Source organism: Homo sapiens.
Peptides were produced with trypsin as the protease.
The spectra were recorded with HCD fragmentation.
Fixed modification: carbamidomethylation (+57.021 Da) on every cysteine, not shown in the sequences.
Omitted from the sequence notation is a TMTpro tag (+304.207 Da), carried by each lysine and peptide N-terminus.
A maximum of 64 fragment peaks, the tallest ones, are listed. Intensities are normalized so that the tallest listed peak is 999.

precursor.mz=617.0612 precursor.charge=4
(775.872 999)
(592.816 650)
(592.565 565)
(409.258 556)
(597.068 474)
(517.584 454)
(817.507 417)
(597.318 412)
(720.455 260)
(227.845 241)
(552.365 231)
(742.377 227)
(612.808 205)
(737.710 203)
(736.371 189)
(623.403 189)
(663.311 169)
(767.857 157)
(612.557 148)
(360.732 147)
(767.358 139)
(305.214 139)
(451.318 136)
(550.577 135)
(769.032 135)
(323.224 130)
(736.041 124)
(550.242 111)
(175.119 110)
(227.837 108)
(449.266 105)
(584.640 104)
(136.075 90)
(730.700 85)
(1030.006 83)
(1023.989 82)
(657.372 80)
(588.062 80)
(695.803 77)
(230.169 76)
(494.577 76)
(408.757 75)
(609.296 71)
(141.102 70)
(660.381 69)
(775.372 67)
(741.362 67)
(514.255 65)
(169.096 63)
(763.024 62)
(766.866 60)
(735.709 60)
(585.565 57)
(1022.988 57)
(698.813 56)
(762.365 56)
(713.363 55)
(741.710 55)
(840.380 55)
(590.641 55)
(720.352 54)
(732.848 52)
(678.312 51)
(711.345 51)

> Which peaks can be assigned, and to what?
y1 = 451.32, y2 = 552.37, y3 = 623.40, y4 = 720.46, y4 2+ = 360.73, y5 = 817.51, y5 2+ = 409.26, y13 3+ = 590.64, b2 = 449.27, b3 = 609.30, b6 = 840.38, b10 2+ = 663.31, b11 2+ = 741.36, b11 3+ = 494.58, b12 3+ = 550.24, b4-H2O = 678.31, b11-NH3 2+ = 732.85, b12-H3PO4 2+ = 775.87, precursor-H3PO4 4+ = 592.57, precursor-H2O 4+ = 612.56, precursor-NH3 4+ = 612.81, int(PA-CO) = 141.10, int(PA) = 169.10, tag ion = 305.21, b12 3+ 13C = 550.58, precursor-H3PO4 4+ 13C = 592.82

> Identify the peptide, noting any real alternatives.
GSCSSGNSQRRS[+79.9663]PPATK
How sure: 98%

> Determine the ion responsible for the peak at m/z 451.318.
The m/z 451.318 peak is y1, meaning the last residue (K), charge 1+.

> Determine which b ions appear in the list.
b2, b3, b6, b10, b11 and b12.

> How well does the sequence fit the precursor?
Since the calculated m/z is 617.0608, the error works out to +0.7 ppm.

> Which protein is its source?
Ubiquitin thioesterase ZRANB1 (ZRANB1, Q9UGI0), residues 205 to 221.